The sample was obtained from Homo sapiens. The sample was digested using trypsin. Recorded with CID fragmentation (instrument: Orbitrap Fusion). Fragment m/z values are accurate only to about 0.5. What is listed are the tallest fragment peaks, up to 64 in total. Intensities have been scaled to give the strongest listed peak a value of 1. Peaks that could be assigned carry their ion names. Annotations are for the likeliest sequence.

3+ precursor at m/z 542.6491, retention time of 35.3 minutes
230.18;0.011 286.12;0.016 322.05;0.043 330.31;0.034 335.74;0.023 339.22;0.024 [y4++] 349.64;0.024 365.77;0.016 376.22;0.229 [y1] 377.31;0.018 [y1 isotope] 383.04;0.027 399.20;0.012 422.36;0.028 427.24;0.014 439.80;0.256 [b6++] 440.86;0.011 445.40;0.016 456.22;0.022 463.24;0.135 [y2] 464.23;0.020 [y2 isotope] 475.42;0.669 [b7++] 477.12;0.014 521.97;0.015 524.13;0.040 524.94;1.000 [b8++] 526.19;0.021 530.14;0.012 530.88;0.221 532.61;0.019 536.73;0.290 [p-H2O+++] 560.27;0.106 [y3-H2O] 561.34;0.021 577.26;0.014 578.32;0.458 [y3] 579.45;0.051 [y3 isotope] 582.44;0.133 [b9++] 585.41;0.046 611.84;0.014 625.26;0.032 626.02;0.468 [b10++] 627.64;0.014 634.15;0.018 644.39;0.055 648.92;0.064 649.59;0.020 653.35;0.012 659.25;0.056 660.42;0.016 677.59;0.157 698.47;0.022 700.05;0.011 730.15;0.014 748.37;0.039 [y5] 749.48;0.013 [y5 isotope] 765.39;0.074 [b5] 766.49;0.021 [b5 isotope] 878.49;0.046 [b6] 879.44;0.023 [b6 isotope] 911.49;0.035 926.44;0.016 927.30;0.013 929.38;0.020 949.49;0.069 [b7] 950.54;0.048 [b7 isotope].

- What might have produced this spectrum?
  1) [+229.1629]-GYIAMLAVDSK[+229.1629] [0.99]

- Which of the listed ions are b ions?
  b5, b6, b7, b8, b9 and b10.

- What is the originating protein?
  N-alpha-acetyltransferase 30 (NAA30, Q147X3), residues 282 to 292.

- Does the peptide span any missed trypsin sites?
  Missed sites: 0.

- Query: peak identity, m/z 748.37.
  The peak at m/z 748.37 is assigned to y5, which represents the last 5 residues (AVDSK), charge 1+.